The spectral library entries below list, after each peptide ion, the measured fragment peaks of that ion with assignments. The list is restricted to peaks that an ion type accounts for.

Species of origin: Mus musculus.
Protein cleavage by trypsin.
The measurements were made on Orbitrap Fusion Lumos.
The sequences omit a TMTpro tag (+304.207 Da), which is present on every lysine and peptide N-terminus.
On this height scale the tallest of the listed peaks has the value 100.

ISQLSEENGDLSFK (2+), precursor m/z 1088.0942
305.214 59 intact tag
390.304 56 a1
418.298 100 b1
451.320 69 y1
505.330 39 b2
598.389 44 y2
605.394 15 a3
615.379 12 b3-H2O
633.389 75 b3
685.420 58 y3
718.478 13 a4
746.472 50 b4
798.505 60 y4
833.505 30 b5
913.531 9 y5
934.552 8 a6
962.547 31 b6
970.551 27 y6
1084.595 21 y7
1091.589 29 b7
1195.626 6 y8-H2O
1205.632 21 b8
1213.636 16 y8
1262.654 8 b9
1342.673 9 y9
1360.659 10 b10-NH3
1377.680 51 b10
1429.713 23 y10
1490.767 12 b11
1542.789 13 y11
1559.792 7 b12-H2O
1577.798 9 b12
1740.856 7 y13-NH3
1757.886 10 y13
Estimated confidence: 99%